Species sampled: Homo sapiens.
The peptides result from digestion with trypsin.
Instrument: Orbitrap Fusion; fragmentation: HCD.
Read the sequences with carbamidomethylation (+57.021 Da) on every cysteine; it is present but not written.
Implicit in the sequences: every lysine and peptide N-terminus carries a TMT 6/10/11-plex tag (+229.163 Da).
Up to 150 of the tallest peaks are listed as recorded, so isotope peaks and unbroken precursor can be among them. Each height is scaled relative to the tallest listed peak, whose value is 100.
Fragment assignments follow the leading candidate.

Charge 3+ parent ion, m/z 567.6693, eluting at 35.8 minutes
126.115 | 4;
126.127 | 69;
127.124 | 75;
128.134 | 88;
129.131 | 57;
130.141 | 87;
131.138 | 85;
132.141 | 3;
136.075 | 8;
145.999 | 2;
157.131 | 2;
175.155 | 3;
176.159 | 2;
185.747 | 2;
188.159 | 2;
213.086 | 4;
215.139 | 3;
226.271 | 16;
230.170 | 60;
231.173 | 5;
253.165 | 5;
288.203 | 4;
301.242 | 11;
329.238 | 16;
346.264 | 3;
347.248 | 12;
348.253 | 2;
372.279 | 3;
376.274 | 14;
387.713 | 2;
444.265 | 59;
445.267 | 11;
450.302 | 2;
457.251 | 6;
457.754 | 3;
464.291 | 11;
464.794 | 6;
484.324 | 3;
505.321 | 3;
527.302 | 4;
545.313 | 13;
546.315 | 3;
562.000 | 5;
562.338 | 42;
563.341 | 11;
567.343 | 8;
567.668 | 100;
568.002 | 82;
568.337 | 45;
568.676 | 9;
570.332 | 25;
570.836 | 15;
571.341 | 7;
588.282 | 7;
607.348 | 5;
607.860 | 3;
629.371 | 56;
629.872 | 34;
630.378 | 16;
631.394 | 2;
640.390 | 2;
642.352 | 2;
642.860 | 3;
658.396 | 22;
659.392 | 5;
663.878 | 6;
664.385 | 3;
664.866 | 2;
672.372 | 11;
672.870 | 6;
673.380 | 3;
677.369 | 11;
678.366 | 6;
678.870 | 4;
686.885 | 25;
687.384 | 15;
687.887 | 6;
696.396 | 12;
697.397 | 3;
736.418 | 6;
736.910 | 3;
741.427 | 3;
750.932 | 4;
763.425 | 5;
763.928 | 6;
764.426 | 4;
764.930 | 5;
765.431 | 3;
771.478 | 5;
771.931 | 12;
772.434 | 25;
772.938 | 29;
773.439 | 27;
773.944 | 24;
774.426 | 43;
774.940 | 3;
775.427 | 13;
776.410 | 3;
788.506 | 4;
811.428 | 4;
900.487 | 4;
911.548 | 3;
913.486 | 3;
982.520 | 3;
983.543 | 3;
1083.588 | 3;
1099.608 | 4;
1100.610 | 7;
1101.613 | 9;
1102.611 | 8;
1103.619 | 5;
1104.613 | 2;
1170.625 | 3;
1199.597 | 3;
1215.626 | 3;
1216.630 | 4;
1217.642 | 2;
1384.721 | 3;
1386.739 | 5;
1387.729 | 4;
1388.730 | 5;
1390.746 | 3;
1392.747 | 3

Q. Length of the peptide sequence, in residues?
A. Residues: 11.

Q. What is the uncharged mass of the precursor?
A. By the relation M = (m/z − 1.00728) × 3, M is 1699.986 Da.

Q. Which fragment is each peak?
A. p^3+ at 567.668 | reporter ion at 128.134 | reporter ion at 130.141 | reporter ion at 131.138 | p^3+ iso1 at 568.002 | reporter ion at 127.124 | reporter ion at 126.127 | whole tag at 230.170 | b2 at 444.265 | reporter ion at 129.131 | y9^2+ at 629.371 | p^3+ iso2 at 568.337 | y5 at 774.426 | y3 at 562.338 | y9^2+ iso1 at 629.872 | y10^2+ at 686.885 | b8^2+ at 570.332 | b4 at 658.396 | b1 at 329.238 | y9^2+ iso2 at 630.378 | y10^2+ iso1 at 687.384 | b8^2+ iso1 at 570.836 | y1 at 376.274 | b3 at 545.313 | y5 iso1 at 775.427 | a1 at 301.242 | y3 iso1 at 563.341 | b6^2+ at 464.291 | b2 iso1 at 445.267 | y4 at 677.369 | p^3+ iso3 at 568.676 | b8^2+ iso2 at 571.341 | y4 iso1 at 678.366 | y10^2+ iso2 at 687.887 | y6-NH3^2+ at 457.251 | b6^2+ iso1 at 464.794 | whole tag iso1 at 231.173 | b5 at 771.478 | p-NH3^3+ at 562.000 | y2^2+ at 253.165 | b3-H2O at 527.302 | reporter ion at 126.115 | int(PD) at 213.086 | y6-NH3 at 913.486 | reporter ion iso1 at 132.141 | int(TLIR) at 484.324 | y6-NH3^2+ iso1 at 457.754 | int(TL) at 215.139 | y2 at 505.321 | b3 iso1 at 546.315 | y5^2+ at 387.713 | b4-H2O at 640.390

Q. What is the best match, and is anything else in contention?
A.
- VN[+0.9840]TLIRPDGEK: 99%

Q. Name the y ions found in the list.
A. y1, y2, y3, y4, y5, y9 and y10.

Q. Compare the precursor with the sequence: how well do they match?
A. A theoretical m/z of 567.6698 puts the error at -0.8 ppm.